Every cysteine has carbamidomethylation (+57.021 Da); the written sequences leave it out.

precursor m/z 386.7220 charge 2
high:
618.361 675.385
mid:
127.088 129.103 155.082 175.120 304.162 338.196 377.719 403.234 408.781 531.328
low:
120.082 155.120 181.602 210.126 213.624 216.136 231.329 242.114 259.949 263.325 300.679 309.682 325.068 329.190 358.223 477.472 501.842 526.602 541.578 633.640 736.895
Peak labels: {"y1 +R": 175.120, "y2 +E": 304.162, "y3 +V": 403.234, "y4 +K": 531.328, "y5 +S": 618.361, "y5++": 309.682, "y6 +G": 675.385, "y6++": 338.196, "b2 +PG": 155.082, "b3 +S": 242.114, "y5-H2O++": 300.679, "y6-H2O++": 329.190, "a2": 127.088, "precursor-H2O++": 377.719, "internal SK": 216.136}
Top hit: PGSKVER
Estimated probability: 99%
Mods: none
Formula: C32H57N11O11
Explained intensity: 81%
Bonds covered: 6 of 6
Protein: ADP-ribose pyrophosphatase, mitochondrial (NUDT9, Q9BW91)
Position in protein: 71-77
Precursor neutral mass: 771.429 Da

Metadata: The material is from Homo sapiens. Fragmentation technique: HCD.